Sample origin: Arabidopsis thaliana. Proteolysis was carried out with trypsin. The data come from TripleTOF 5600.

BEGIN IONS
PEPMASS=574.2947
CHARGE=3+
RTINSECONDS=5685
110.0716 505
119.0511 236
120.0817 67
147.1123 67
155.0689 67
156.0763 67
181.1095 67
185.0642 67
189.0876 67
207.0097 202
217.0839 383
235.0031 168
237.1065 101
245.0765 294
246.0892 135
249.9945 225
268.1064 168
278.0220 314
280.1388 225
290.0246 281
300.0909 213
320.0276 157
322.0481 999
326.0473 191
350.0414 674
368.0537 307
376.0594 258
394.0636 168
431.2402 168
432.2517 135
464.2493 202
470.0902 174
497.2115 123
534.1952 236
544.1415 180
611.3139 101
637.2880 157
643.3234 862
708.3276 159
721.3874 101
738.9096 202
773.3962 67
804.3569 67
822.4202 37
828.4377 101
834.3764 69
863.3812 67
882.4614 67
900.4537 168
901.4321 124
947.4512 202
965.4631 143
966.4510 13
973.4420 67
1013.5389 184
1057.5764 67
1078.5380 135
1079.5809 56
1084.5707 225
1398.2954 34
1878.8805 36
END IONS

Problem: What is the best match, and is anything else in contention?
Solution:
* DEIAAHALSGLPDFHK, 99%

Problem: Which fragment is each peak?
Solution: 147.1123 is y1; 431.2402 is y3; 643.3234 is y5; 900.4537 is y8; 1013.5389 is y9; 1084.5707 is y10; 611.3139 is y11++; 738.9096 is y14++; 245.0765 is b2; 637.2880 is b6; 708.3276 is b7; 965.4631 is b10; 1078.5380 is b11; 947.4512 is b10-H2O; 217.0839 is a2; 280.1388 is AAH internal; 497.2115 is PDFH internal; 110.0716 is H immonium; 120.0817 is F immonium